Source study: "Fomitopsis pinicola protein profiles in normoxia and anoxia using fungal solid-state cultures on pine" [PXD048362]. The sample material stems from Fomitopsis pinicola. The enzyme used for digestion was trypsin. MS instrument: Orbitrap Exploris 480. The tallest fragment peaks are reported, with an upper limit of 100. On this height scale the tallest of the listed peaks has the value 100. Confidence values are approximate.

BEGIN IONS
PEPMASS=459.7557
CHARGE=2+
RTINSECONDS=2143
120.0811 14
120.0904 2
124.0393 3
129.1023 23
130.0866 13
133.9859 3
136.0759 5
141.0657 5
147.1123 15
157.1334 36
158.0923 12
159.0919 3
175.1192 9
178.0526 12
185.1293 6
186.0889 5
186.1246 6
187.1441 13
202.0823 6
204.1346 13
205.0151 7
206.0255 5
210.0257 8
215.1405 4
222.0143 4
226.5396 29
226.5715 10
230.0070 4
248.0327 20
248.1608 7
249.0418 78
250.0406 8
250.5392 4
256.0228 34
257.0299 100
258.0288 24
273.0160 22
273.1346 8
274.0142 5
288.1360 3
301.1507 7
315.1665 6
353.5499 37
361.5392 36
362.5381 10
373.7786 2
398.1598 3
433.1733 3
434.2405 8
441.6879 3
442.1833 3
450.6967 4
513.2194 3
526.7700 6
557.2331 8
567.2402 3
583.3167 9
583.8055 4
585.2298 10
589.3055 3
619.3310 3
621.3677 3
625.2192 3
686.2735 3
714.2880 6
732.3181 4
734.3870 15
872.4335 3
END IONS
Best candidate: ALSNVWTK, probability 90%
Molecular formula: C42H67N11O12
Monoisotopic mass: 917.4971 Da
Precursor error: -0.2 ppm
Share of listed intensity explained: 16%
Cleavages seen: 4 of 7
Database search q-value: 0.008
Precursor neutral mass: 917.497 Da
Order taken from the database: A1-L2, S3-V5
Annotation: y1-H2O+ at 129.1023 | y1-NH3+ at 130.0866 | y1+ at 147.1123 | a2+ at 157.1334 | imm(W) at 159.0919 | b2+ at 185.1293 | y2+ at 248.1608 | y3+ at 434.2405 | y6+ at 734.3870